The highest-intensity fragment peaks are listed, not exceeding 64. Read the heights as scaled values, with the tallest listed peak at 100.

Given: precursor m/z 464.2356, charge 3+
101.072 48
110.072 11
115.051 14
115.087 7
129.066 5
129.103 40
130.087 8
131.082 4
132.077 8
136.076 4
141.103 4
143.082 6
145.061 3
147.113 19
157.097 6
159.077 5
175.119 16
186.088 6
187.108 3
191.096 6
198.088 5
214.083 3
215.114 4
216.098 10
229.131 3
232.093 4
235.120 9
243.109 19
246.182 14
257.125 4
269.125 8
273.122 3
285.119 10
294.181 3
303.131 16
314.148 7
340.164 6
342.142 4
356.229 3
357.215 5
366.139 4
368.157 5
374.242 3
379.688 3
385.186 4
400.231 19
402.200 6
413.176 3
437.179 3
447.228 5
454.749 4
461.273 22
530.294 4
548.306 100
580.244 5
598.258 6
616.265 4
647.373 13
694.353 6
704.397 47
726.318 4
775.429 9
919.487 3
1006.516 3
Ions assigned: 147.113 -> y_1 +K, 246.182 -> y_2 +V, 374.242 -> y_3 +Q, 461.273 -> y_4 +S, 548.306 -> y_5 +S, 647.373 -> y_6 +V, 704.397 -> y_7 +G, 775.429 -> y_8 +A, 919.487 -> y_10 +GS, 1006.516 -> y_11 +S, 115.051 -> b_2 +GG, 243.109 -> b_3 +Q, 314.148 -> b_4 +A, 385.186 -> b_5 +A, 616.265 -> b_8 +SGS, 129.103 -> y_1-H2O, 130.087 -> y_1-NH3, 356.229 -> y_3-H2O, 357.215 -> y_3-NH3, 530.294 -> y_5-H2O, 368.157 -> b_5-NH3, 598.258 -> b_8-H2O, 726.318 -> b_10-H2O, 215.114 -> a_3, 115.087 -> internal AA-CO, 129.066 -> internal AG, 131.082 -> internal AS-CO, 143.082 -> internal AA, 145.061 -> internal SG, 157.097 -> internal GV, 159.077 -> internal AS, 186.088 -> internal GQ, 187.108 -> internal VS, 198.088 -> internal SQ-H2O, 214.083 -> internal SGS-H2O, 216.098 -> internal SQ, 232.093 -> internal SGS, 257.125 -> internal GQA, 273.122 -> internal GSAG, 285.119 -> internal SSQ-H2O, 303.131 -> internal SSQ, 402.200 -> internal VSSQ, 101.072 -> Imm-Q
Top candidate: GGQAASGSAGVSSQVK
Match probability: 99%
Mods: none
Calculated monoisotopic mass: 1389.6848 Da
Precursor mass error: +0.1 ppm
Backbone bonds with an ion: 13 of 15
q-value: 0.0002
Protein: Phosphate-binding protein (pstS1, A0ABY3Z5U7)
Order not fixed by the main ion series: G7-S8

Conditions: Taxonomy: Streptomyces rimosus subsp. rimosus. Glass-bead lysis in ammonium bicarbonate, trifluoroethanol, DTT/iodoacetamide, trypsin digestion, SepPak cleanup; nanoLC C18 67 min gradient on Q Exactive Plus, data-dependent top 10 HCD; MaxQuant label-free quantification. Proteins were cut into peptides with trypsin. Fragment peaks have been charge-reduced to 1+ wherever their charge could be determined.